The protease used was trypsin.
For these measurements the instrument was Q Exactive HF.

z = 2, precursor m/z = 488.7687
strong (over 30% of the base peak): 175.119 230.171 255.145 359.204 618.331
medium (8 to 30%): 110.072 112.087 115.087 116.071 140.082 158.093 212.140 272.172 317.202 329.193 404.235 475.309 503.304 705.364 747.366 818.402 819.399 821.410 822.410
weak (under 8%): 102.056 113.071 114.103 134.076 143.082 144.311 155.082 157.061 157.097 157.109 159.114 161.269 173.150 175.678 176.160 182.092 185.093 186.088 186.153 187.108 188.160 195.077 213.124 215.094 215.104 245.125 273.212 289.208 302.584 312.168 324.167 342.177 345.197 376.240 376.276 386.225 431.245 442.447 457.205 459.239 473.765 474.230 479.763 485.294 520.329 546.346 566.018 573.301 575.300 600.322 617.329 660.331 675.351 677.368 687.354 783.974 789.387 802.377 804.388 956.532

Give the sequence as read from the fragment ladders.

The precursor's neutral mass is 975.523 Da, given m/z 488.7687 and charge 2+.

y series (read from the C-terminus; start 19.018, water plus a proton):
y1 175.119: +156.101 = R
y2 272.172: +97.053 = P
y3 359.204: +87.032 = S
y4 474.230: +115.026 = D
y5 573.301: +99.071 = V
y6 660.331: +87.030 = S
MH+ - last y ion: 316.20 = S with the terminal +229.16

b series, read from the N-terminus, beginning at a proton (1.007):
b1 317.202: +316.195 = S with the terminal +229.16
b2 404.235: +87.033 = S
b3 503.304: +99.069 = V
b4 618.331: +115.027 = D
b5 705.364: +87.033 = S
Remaining mass between the last b ion and MH+ - H2O: 253.16 = perhaps P + R (order unknown)

[TMT6plex]-SSVDSPR is the matched peptide, and its calculated mass is 975.519 Da.

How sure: very strong, 99%
Fragment annotation: 618.331 = b4, 359.204 = y3, 175.119 = y1, 230.171 = intact tag, 255.145 = y2-17, 705.364 = b5, 158.093 = y1-17, 404.235 = b2, 272.172 = y2, 112.087 = Imm-R-17, 503.304 = b3, 317.202 = b1, 475.309 = a3, 687.354 = b5-18, 660.331 = y6, 677.368 = a5, 289.208 = a1, 342.177 = y3-17, 376.240 = a2, 157.097 = int(SP-28), 474.230 = y4, 479.763 = parent-18(2+), 600.322 = b4-18, 215.104 = int(VD), 185.093 = int(SP), 386.225 = b2-18, 157.109 = y1-18, 573.301 = y5, 485.294 = b3-18, 457.205 = y4-17, 187.108 = int(SV), 159.114 = int(SV-28)